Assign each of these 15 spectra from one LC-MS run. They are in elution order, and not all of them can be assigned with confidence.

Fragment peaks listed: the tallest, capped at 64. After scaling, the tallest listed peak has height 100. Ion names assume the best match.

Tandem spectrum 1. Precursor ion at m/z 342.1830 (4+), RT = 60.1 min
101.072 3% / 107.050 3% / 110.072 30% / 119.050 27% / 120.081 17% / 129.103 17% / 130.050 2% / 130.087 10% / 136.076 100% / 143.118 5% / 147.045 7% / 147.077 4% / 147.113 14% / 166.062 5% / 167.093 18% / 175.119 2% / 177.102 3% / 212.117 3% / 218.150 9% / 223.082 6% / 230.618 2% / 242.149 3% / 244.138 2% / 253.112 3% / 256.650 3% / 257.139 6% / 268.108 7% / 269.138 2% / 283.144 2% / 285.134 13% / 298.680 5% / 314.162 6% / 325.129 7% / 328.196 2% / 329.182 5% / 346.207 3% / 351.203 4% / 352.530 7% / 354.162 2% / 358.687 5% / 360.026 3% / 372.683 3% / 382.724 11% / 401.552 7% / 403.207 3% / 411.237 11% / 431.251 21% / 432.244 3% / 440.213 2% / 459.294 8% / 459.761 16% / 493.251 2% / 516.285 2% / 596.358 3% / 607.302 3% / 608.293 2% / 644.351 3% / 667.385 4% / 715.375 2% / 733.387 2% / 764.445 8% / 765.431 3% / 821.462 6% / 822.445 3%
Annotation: none made
Ranking: no confident match

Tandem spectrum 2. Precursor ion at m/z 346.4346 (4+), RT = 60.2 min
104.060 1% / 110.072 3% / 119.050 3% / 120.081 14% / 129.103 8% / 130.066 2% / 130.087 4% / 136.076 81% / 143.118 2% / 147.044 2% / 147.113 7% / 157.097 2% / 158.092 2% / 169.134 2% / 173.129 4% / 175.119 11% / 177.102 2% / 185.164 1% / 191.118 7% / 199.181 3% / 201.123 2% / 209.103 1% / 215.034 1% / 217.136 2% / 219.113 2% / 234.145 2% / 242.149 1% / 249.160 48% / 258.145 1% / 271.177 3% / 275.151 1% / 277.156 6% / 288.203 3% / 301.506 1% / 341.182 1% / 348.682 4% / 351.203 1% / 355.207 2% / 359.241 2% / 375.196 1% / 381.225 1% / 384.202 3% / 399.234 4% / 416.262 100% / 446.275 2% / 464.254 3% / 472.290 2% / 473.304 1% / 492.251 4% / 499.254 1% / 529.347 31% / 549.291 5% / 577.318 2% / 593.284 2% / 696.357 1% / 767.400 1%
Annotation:
| m/z | ion |
|---|---|
| 110.072 | immonium H |
| 120.081 | immonium F |
| 129.103 | y1-H2O |
| 130.087 | y1-NH3 |
| 147.113 | y1 |
| 201.123 | y2-NH3 |
| 258.145 | b3 |
| 275.151 | y5++ |
| 341.182 | b4-H2O |
| 348.682 | y6++ |
| 355.207 | y3 |
| 384.202 | y7++ |
| 499.254 | b6-H2O |
| 549.291 | y5 |
| 696.357 | y6 |
| 767.400 | y7 |
Ranking:
1) SGLTTGVAFGHHAK: 90%
Elemental formula: C61H95N19O18
Explained intensity: 14%
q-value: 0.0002
Peptide ends: one end was not made by the enzyme

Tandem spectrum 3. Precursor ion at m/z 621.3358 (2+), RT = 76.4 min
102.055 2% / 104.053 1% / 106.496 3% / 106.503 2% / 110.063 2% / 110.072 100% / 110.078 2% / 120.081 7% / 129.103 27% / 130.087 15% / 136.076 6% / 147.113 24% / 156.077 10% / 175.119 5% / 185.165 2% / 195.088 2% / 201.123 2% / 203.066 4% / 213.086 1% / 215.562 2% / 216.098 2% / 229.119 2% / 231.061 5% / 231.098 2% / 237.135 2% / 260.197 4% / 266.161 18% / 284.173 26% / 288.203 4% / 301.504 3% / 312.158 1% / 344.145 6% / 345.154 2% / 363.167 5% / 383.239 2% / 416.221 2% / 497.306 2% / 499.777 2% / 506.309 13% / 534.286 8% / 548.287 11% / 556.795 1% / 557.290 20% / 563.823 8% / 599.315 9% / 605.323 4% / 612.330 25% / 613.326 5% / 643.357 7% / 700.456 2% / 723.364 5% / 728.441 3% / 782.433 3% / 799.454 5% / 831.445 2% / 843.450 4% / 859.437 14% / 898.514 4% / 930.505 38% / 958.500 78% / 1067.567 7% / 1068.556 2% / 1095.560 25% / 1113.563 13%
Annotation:
| m/z | ion |
|---|---|
| 110.072 | immonium H |
| 129.103 | y1-H2O |
| 130.087 | y1-NH3 |
| 136.076 | immonium Y |
| 147.113 | y1 |
| 201.123 | DL-CO internal |
| 203.066 | a2 |
| 229.119 | DL internal |
| 231.061 | b2 |
| 237.135 | VH internal |
| 266.161 | y2-H2O |
| 284.173 | y2 |
| 344.145 | b3 |
| 383.239 | y3 |
| 506.309 | y8++ |
| 548.287 | b9++ |
| 563.823 | y9++ |
| 599.315 | b5 |
| 612.330 | parent-H2O++ |
| 643.357 | y5 |
| 782.433 | y6-NH3 |
| 799.454 | y6 |
| 859.437 | b7 |
| 930.505 | a8 |
| 958.500 | b8 |
| 1067.567 | a9 |
| 1095.560 | b9 |
Ranking:
1) DDLVRPYVHK: 99%
Elemental formula: C56H88N16O16
Explained intensity: 77%
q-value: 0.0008
Peptide ends: one end was not made by the enzyme

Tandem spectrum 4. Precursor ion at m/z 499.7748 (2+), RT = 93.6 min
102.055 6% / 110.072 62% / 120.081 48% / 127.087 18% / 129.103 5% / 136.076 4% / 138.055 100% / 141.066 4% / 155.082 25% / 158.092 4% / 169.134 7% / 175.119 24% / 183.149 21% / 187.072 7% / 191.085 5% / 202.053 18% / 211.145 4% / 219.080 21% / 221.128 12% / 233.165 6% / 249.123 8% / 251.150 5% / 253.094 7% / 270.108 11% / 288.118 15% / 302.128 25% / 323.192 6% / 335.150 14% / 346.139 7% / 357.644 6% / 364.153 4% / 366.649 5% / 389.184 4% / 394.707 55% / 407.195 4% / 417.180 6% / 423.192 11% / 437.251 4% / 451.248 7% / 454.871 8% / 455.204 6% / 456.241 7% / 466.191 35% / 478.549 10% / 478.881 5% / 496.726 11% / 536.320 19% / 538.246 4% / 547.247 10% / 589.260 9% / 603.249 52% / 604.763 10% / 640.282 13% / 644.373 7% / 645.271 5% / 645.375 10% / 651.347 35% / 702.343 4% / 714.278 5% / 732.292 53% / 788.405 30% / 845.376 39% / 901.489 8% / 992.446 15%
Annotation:
| m/z | ion |
|---|---|
| 110.072 | immonium H |
| 136.076 | immonium Y |
| 158.092 | y1-NH3 |
| 175.119 | y1 |
| 183.149 | a2 |
| 211.145 | b2 |
| 394.707 | y6++ |
| 437.251 | y3 |
| 451.248 | y7++ |
| 536.320 | y4 |
| 651.347 | y5 |
| 788.405 | y6 |
| 901.489 | y7 |
Ranking:
1) PLHDVYVR: 99%
Elemental formula: C46H71N13O12
Explained intensity: 27%
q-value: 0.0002
Peptide ends: one end was not made by the enzyme

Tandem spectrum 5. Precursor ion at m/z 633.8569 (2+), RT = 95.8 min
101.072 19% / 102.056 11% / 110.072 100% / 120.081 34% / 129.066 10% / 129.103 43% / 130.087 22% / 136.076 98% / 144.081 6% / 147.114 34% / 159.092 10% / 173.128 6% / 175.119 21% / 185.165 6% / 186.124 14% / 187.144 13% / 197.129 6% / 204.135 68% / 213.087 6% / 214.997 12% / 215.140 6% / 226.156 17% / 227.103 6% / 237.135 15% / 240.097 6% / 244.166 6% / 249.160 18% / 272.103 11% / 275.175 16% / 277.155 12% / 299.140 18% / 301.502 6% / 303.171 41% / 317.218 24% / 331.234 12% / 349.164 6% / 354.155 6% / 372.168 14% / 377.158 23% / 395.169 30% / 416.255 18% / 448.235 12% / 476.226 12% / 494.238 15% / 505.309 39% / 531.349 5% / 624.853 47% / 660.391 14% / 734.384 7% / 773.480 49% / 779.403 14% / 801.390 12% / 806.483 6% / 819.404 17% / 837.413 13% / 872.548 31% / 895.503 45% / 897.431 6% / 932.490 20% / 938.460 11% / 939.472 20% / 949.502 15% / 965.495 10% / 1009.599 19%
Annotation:
| m/z | ion |
|---|---|
| 101.072 | immonium Q |
| 102.056 | a1 |
| 110.072 | immonium H |
| 129.103 | y1-H2O |
| 130.087 | y1-NH3 |
| 147.114 | y1 |
| 186.124 | y2-H2O |
| 187.144 | TL-CO internal |
| 197.129 | TL-H2O internal |
| 204.135 | y2 |
| 215.140 | TL internal |
| 237.135 | HV internal |
| 240.097 | b2-H2O |
| 317.218 | y3 |
| 377.158 | b3-H2O |
| 395.169 | b3 |
| 476.226 | b4-H2O |
| 494.238 | b4 |
| 505.309 | y9++ |
| 531.349 | y5 |
| 624.853 | parent-H2O++ |
| 660.391 | y6 |
| 773.480 | y7 |
| 819.404 | b7-H2O |
| 837.413 | b7 |
| 872.548 | y8 |
| 932.490 | b8-H2O |
| 1009.599 | y9 |
Ranking:
1) Q[Deamidated]QHVIETLIGK: 65%
2) QQ[Deamidated]HVIETLIGK: 35%
The site of the modification is ambiguous.

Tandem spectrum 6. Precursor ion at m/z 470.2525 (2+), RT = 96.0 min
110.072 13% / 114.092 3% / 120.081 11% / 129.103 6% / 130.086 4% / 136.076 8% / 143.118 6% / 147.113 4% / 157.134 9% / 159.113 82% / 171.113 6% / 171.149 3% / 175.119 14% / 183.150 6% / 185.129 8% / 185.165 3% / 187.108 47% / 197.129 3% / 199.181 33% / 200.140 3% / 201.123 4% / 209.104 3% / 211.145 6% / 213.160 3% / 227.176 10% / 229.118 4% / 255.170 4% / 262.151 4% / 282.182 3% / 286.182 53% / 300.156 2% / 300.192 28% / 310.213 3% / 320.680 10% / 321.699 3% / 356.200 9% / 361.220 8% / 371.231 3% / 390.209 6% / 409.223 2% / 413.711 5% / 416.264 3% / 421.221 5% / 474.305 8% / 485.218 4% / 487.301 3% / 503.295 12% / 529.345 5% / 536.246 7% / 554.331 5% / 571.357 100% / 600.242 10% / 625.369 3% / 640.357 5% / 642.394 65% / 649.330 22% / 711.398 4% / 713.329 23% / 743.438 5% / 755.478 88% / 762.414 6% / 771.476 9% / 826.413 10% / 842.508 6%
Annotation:
| m/z | ion |
|---|---|
| 110.072 | immonium H |
| 175.119 | y1 |
| 201.123 | a2 |
| 229.118 | b2 |
| 262.151 | y2 |
| 300.156 | b3 |
| 320.680 | y5++ |
| 356.200 | y6++ |
| 390.209 | y3 |
| 413.711 | y7++ |
| 503.295 | y4 |
| 640.357 | y5 |
| 711.398 | y6 |
| 826.413 | y7 |
Ranking:
1) LDAHLQSR: 85%
2) other: 15%
Elemental formula: C39H66N14O13
Explained intensity: 12%
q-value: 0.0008
Peptide ends: one end was not made by the enzyme

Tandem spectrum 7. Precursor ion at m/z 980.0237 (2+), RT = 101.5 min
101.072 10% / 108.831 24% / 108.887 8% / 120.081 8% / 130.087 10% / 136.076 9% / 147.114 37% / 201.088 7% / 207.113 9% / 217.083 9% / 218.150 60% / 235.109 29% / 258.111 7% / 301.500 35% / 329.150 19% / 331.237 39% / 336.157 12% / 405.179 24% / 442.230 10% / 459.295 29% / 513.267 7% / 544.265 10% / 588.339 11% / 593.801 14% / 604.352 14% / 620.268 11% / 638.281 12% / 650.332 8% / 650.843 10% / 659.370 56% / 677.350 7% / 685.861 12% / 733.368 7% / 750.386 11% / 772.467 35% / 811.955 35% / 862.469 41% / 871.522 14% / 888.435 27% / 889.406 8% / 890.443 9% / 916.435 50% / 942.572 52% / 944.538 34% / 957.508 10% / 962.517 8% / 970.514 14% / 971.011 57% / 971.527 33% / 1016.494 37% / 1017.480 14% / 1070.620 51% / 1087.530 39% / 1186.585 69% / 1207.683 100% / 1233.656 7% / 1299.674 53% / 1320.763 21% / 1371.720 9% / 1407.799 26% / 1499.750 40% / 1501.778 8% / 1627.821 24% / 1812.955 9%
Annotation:
| m/z | ion |
|---|---|
| 101.072 | immonium Q |
| 130.087 | y1-NH3 |
| 136.076 | immonium Y |
| 147.114 | y1 |
| 201.088 | AE internal |
| 207.113 | a2 |
| 218.150 | y2 |
| 235.109 | b2 |
| 258.111 | EQ internal |
| 329.150 | AEQ internal |
| 331.237 | y3 |
| 336.157 | b3 |
| 405.179 | b4-H2O |
| 442.230 | IAEQ internal |
| 459.295 | y4 |
| 544.265 | b10++ |
| 588.339 | y5 |
| 593.801 | b11++ |
| 604.352 | y11++ |
| 620.268 | b6-H2O |
| 638.281 | b6 |
| 650.332 | b12++ |
| 659.370 | y6 |
| 677.350 | b13-NH3++ |
| 685.861 | b13++ |
| 733.368 | b7-H2O |
| 750.386 | b14++ |
| 772.467 | y7 |
| 811.955 | y15++ |
| 862.469 | y16++ |
| 871.522 | y8 |
| 888.435 | b8 |
| 942.572 | y9 |
| 970.514 | parent-H2O++ |
| 971.011 | parent-NH3++ |
| 1016.494 | b9 |
| 1070.620 | y10 |
| 1087.530 | b10 |
| 1186.585 | b11 |
| 1207.683 | y11 |
| 1299.674 | b12 |
| 1320.763 | y12 |
| 1407.799 | y13 |
| 1499.750 | b14 |
| 1627.821 | b15 |
Ranking:
1) AYTSQSIHQAVIAEQLAK isolated at M+1: 99%
Elemental formula: C86H140N24O28
Explained intensity: 80%
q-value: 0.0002

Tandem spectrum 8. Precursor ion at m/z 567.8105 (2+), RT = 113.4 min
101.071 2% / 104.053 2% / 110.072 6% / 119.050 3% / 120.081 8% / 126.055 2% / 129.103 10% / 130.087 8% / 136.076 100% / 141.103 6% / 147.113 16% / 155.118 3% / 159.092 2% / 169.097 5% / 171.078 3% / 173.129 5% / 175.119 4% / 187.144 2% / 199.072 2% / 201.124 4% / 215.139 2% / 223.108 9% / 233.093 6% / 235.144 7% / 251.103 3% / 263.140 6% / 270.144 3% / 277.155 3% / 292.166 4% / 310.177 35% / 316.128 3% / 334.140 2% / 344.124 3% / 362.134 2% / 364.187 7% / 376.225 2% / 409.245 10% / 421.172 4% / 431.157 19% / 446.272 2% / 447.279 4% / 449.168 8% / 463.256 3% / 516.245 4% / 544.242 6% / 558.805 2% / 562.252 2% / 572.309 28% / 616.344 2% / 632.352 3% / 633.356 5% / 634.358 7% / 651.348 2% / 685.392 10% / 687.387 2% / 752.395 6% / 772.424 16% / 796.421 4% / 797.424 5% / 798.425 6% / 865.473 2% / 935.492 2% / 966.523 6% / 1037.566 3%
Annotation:
| m/z | ion |
|---|---|
| 120.081 | immonium F |
| 141.103 | a2 |
| 169.097 | b2 |
| 175.119 | y1 |
| 270.144 | b3 |
| 558.805 | parent-H2O++ |
| 651.348 | y5 |
| 752.395 | y6 |
| 865.473 | y7 |
| 966.523 | y8 |
| 1037.566 | y9 |
Ranking:
1) PATLTEVFTR: 85%
2) other: 15%
Elemental formula: C51H83N13O16
Explained intensity: 10%
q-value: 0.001

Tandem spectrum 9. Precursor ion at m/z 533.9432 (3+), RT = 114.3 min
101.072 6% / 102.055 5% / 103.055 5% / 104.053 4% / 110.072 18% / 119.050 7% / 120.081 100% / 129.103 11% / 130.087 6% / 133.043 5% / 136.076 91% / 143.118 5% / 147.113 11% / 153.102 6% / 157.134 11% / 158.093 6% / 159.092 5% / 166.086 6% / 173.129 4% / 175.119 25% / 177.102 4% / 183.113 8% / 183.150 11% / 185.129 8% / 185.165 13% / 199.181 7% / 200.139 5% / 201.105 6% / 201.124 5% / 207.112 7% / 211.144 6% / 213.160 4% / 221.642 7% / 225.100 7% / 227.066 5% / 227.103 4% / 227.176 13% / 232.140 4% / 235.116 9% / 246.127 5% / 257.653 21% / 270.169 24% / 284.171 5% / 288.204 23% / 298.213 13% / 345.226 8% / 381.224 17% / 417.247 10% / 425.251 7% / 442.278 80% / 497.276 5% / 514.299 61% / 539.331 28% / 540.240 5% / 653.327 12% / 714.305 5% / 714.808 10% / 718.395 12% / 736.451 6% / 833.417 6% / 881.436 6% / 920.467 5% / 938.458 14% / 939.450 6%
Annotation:
| m/z | ion |
|---|---|
| 102.055 | immonium E |
| 110.072 | immonium H |
| 120.081 | immonium F |
| 158.093 | y1-NH3 |
| 175.119 | y1 |
| 185.165 | a2 |
| 213.160 | b2 |
| 257.653 | y4++ |
| 288.204 | y2 |
| 417.247 | y3 |
| 497.276 | y4-NH3 |
| 514.299 | y4 |
| 653.327 | b6 |
| 718.395 | y6 |
| 833.417 | y7 |
| 881.436 | b8 |
| 938.458 | b9 |
Ranking:
1) IVSHTDIDGFPELR isolated at M+1: 99%
Elemental formula: C71H111N19O23
Explained intensity: 40%
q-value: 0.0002

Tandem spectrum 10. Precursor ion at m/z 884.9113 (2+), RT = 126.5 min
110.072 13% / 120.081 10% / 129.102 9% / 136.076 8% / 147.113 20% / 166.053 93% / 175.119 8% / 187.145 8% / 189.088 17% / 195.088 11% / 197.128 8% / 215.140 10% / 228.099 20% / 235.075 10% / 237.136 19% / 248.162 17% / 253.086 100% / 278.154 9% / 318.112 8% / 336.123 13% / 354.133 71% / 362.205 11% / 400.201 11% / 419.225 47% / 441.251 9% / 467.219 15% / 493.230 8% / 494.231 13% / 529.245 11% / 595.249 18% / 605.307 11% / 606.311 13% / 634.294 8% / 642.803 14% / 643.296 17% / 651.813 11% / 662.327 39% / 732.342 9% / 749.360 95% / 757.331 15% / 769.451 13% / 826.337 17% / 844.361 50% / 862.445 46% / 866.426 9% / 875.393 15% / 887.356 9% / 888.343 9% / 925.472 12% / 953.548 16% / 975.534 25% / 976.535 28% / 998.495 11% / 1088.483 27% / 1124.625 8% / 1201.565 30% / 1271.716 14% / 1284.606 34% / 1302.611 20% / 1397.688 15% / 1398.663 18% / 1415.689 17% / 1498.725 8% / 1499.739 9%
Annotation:
| m/z | ion |
|---|---|
| 110.072 | immonium H |
| 120.081 | immonium F |
| 136.076 | immonium Y |
| 166.053 | y1 |
| 187.145 | LT-CO internal |
| 189.088 | y2-CH4SO |
| 197.128 | LT-H2O internal |
| 215.140 | LT internal |
| 235.075 | y2-H2O |
| 237.136 | b2 |
| 253.086 | y2 |
| 336.123 | y3-H2O |
| 354.133 | y3 |
| 400.201 | b3 |
| 467.219 | y4 |
| 529.245 | b4 |
| 642.803 | b11-H2O++ |
| 643.296 | b11-NH3++ |
| 651.813 | b11++ |
| 757.331 | b6 |
| 826.337 | b7-H2O |
| 844.361 | b7 |
| 925.472 | y8 |
| 1088.483 | b9 |
| 1201.565 | b10 |
| 1284.606 | b11-H2O |
| 1302.611 | b11 |
| 1397.688 | b12-H2O |
| 1398.663 | b12-NH3 |
| 1415.689 | b12 |
| 1498.725 | b13-H2O |
| 1499.739 | b13-NH3 |
Ranking:
1) VHYENNSPFLTITSM[Oxidation]: 99%
Elemental formula: C78H117N19O26S
Explained intensity: 55%
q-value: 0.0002
Peptide ends: one end was not made by the enzyme

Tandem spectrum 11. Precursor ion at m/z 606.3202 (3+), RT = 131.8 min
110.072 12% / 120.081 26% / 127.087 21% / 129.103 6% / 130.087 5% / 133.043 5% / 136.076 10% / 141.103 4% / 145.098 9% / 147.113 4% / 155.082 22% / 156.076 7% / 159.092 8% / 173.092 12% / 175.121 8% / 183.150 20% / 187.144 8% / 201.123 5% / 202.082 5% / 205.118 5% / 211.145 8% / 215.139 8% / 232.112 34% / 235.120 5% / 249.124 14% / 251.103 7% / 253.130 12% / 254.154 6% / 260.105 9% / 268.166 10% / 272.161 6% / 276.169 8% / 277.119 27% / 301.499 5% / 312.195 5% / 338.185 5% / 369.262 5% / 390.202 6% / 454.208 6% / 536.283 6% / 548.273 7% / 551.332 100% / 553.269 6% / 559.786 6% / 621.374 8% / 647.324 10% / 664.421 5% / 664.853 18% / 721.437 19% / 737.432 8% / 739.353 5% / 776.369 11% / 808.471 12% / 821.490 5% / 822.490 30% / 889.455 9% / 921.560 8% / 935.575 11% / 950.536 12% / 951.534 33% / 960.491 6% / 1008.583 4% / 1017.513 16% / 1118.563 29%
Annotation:
| m/z | ion |
|---|---|
| 110.072 | immonium H |
| 136.076 | immonium Y |
| 145.098 | a2 |
| 155.082 | b2-H2O |
| 173.092 | b2 |
| 175.121 | y1 |
| 268.166 | b3-H2O |
| 272.161 | ITG internal |
| 312.195 | PIT internal |
| 338.185 | y2 |
| 559.786 | y10++ |
| 647.324 | y5 |
| 664.853 | y12++ |
| 776.369 | y6 |
| 889.455 | y7 |
| 960.491 | y8 |
| 1017.513 | y9 |
| 1118.563 | y10 |
Ranking:
1) ATISNPITGALETAHYR isolated at M+2: 99%
Elemental formula: C79H127N23O26
Explained intensity: 26%
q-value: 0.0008

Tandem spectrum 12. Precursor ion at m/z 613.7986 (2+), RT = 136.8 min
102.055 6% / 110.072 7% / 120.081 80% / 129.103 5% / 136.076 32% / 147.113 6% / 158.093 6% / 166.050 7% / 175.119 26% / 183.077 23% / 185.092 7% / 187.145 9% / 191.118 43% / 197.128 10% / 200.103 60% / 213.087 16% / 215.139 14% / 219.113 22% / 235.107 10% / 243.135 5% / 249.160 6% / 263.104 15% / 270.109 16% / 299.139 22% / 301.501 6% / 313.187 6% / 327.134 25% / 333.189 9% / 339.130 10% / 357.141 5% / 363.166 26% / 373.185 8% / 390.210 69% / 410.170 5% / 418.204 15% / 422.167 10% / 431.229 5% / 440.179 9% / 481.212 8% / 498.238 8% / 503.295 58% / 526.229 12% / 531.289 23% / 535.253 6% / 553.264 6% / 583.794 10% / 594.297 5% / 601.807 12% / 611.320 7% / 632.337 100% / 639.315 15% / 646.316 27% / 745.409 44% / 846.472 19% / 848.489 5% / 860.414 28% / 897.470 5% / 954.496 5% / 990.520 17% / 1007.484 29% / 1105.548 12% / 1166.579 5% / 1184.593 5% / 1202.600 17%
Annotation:
| m/z | ion |
|---|---|
| 102.055 | immonium E |
| 120.081 | immonium F |
| 158.093 | y1-NH3 |
| 175.119 | y1 |
| 191.118 | a2 |
| 219.113 | b2 |
| 410.170 | FFD internal |
| 418.204 | y4 |
| 481.212 | b4 |
| 531.289 | y5 |
| 646.316 | y6 |
| 860.414 | y8 |
| 1007.484 | y9 |
Ranking:
1) AFFDVDIGGER isolated at M+1: 99%
Elemental formula: C55H80N14O18
Explained intensity: 28%
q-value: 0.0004

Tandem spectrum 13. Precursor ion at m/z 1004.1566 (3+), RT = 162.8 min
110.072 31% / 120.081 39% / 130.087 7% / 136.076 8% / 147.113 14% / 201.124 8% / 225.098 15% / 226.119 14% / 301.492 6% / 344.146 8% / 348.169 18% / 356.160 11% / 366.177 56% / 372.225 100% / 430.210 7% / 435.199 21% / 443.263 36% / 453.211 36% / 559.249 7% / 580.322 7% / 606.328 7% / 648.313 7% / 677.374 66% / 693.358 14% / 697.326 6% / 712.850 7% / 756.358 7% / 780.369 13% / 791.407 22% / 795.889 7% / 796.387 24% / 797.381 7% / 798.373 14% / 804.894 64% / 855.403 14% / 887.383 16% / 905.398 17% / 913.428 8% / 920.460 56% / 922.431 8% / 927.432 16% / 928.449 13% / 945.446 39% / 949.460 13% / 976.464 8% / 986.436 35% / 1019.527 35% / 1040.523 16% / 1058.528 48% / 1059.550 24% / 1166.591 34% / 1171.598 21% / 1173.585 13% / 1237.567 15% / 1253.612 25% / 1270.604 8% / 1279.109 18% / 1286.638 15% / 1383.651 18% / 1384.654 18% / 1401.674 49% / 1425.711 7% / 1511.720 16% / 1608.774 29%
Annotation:
| m/z | ion |
|---|---|
| 110.072 | immonium H |
| 120.081 | immonium F |
| 130.087 | y1-NH3 |
| 147.113 | y1 |
| 201.124 | a2 |
| 225.098 | HS internal |
| 226.119 | PQ internal |
| 344.146 | IDD internal |
| 348.169 | b3-H2O |
| 366.177 | b3 |
| 372.225 | y3 |
| 435.199 | b4-H2O |
| 443.263 | y4 |
| 453.211 | b4 |
| 580.322 | y5 |
| 606.328 | PFTFI internal |
| 677.374 | y6 |
| 697.326 | b6 |
| 712.850 | y13++ |
| 756.358 | y14++ |
| 780.369 | b7-H2O |
| 791.407 | y7 |
| 795.889 | y15-H2O++ |
| 796.387 | y15-NH3++ |
| 798.373 | b7 |
| 804.894 | y15++ |
| 913.428 | b17-H2O++ |
| 920.460 | y8 |
| 922.431 | b17++ |
| 927.432 | b8-H2O |
| 945.446 | b8 |
| 976.464 | y18++ |
| 1019.527 | y9 |
| 1040.523 | b9-H2O |
| 1058.528 | b9 |
| 1166.591 | y10 |
| 1171.598 | b10 |
| 1253.612 | y11 |
| 1270.604 | y23-NH3++ |
| 1279.109 | y23++ |
| 1286.638 | b11 |
| 1383.651 | b12-H2O |
| 1384.654 | b12-H2O 13C |
| 1401.674 | b12 |
| 1511.720 | y14 |
| 1608.774 | y15 |
Ranking:
1) EVHSPFTFIIDDPSGNSFVENPHAPQK isolated at M+1: 99%
Elemental formula: C136H197N35O43
Explained intensity: 83%
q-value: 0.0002

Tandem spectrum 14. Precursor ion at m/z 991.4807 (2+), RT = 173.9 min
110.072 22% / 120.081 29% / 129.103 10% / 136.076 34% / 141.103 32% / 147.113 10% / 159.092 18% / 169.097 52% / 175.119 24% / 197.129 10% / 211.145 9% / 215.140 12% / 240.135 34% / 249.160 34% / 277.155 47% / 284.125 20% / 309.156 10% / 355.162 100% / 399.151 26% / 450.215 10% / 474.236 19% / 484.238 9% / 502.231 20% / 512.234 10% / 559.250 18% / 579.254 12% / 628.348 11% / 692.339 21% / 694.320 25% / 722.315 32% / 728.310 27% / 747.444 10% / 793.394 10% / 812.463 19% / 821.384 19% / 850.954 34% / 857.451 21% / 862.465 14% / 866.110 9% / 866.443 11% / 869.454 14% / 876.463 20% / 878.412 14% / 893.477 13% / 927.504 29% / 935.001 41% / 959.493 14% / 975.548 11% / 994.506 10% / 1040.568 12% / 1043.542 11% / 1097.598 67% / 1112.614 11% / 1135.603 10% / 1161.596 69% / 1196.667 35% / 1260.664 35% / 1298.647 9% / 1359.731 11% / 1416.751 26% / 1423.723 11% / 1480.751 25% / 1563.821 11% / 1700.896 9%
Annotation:
| m/z | ion |
|---|---|
| 120.081 | immonium F |
| 136.076 | immonium Y |
| 141.103 | a2 |
| 169.097 | b2 |
| 175.119 | y1 |
| 240.135 | b3 |
| 355.162 | b4 |
| 450.215 | y3 |
| 474.236 | a5 |
| 502.231 | b5 |
| 559.250 | b6 |
| 579.254 | y4 |
| 692.339 | y5 |
| 694.320 | a7 |
| 722.315 | b7 |
| 793.394 | a8 |
| 812.463 | y7-CH4SO |
| 821.384 | b8 |
| 876.463 | y7 |
| 878.412 | b9 |
| 959.493 | parent-CH4SO++ |
| 1040.568 | y9-CH4SO |
| 1097.598 | y10-CH4SO |
| 1161.596 | y10 |
| 1196.667 | y11-CH4SO |
| 1260.664 | y11 |
| 1359.731 | y12-CH4SO |
| 1416.751 | y13-CH4SO |
| 1423.723 | y12 |
| 1480.751 | y13 |
| 1563.821 | y14-CH4SO |
Ranking:
1) PAADFGYVGIDAILEQM[Oxidation]R: 90%
Elemental formula: C88H136N22O28S
Explained intensity: 61%
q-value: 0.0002

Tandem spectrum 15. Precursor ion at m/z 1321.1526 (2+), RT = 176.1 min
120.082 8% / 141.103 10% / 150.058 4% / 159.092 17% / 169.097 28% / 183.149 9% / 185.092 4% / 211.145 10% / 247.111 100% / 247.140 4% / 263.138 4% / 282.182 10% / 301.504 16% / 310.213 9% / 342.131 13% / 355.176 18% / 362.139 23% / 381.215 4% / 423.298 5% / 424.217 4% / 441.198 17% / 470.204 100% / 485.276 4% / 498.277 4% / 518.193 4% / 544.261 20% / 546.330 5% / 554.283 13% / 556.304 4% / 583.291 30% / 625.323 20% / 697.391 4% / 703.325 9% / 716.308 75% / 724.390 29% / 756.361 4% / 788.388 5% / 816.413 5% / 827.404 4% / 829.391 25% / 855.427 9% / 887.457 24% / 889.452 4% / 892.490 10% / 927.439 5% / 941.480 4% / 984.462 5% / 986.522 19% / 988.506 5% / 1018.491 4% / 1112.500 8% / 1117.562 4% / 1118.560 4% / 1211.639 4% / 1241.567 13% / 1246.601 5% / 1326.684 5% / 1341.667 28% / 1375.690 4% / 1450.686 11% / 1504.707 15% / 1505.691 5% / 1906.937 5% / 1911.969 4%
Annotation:
| m/z | ion |
|---|---|
| 150.058 | y1 |
| 159.092 | immonium W |
| 247.111 | y2 |
| 263.138 | b2 |
| 282.182 | LPA internal |
| 310.213 | PIV internal |
| 342.131 | PED internal |
| 355.176 | PAW internal |
| 362.139 | y3 |
| 423.298 | PIVL internal |
| 441.198 | VPED internal |
| 470.204 | PAWD internal |
| 518.193 | MEQE internal |
| 554.283 | PEDVL internal |
| 625.323 | PEDVLA internal |
| 703.325 | b6 |
| 716.308 | y6 |
| 816.413 | b7 |
| 829.391 | y7 |
| 887.457 | b8 |
| 986.522 | b9 |
| 1117.562 | b10 |
| 1118.560 | b10 13C |
| 1246.601 | b11 |
Ranking:
1) YVPEDVLAVMEQEPIVLPAWDPM: 99%
Elemental formula: C122H185N25O36S2
Explained intensity: 60%
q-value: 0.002
Peptide ends: one end was not made by the enzyme

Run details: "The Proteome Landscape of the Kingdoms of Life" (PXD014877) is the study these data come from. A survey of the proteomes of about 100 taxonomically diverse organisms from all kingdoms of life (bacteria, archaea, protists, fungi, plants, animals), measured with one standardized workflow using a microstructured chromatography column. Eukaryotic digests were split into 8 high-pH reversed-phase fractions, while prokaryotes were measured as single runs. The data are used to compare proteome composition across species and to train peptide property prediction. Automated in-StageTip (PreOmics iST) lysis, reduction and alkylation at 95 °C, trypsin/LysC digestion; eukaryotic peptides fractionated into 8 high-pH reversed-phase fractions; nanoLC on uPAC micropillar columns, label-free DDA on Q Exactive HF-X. Recorded for this sample: organism: Gallus gallus; fraction: high-pH fraction 7. Protein digestion was performed with trypsin. These are HCD spectra.